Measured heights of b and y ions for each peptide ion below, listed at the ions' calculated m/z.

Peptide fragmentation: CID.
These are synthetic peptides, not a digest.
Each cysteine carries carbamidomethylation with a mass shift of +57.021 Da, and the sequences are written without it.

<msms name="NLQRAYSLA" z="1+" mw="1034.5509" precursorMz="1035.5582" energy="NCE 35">
<Mz>356.193 512.294 524.271 583.331 680.373 746.394 808.431 833.426 921.515 946.510</Mz>
<rel>110 420 50 70 150 190 120 470 180 999</rel>
<ann>"b3+" "b4+" "y5+" "b5+" "y6+" "b6+" "y7+" "b7+" "y8+" "b8+"</ann>
</msms>

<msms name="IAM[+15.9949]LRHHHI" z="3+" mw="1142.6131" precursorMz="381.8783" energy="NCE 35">
<Mz>132.102 185.128 269.161 301.178 369.708 406.220 406.736 438.237 445.248 480.253 506.767 515.772</Mz>
<rel>10 30 30 20 90 20 40 60 30 210 180 999</rel>
<ann>"y1+" "b2+" "y2+" "b5++" "b6++" "y3+" "y6++" "b7++" "b4+" "y7++" "b8++" "y8++"</ann>
</msms>

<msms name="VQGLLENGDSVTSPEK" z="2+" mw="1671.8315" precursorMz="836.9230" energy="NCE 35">
<Mz>276.155 285.156 373.208 398.240 460.240 511.324 561.288 638.307 640.366 660.356 694.849 723.360 747.388 754.409 787.389 811.431 862.415 919.437 926.458 1013.490 1033.480 1112.558 1162.522 1213.606 1275.606 1300.638 1388.690 1445.712 1526.733</Mz>
<rel>10 120 400 130 340 120 360 50 120 80 20 80 270 110 150 70 140 519 110 40 939 110 999 120 819 140 80 649 40</rel>
<ann>"y2+" "b3+" "y3+" "b4+" "y4+" "b5+" "y5+" "y12++" "b6+" "y6+" "y13++" "y14++" "y7+" "b7+" "y15++" "b8+" "y8+" "y9+" "b9+" "b10+" "y10+" "b11+" "y11+" "b12+" "y12+" "b13+" "y13+" "y14+" "b15+"</ann>
</msms>

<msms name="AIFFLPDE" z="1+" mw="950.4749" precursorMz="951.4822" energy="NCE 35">
<Mz>332.197 360.140 473.224 479.265 592.349 620.293 689.402 767.361 804.429</Mz>
<rel>70 120 80 420 999 50 40 80 20</rel>
<ann>"b3+" "y3+" "y4+" "b4+" "b5+" "y5+" "b6+" "y6+" "b7+"</ann>
</msms>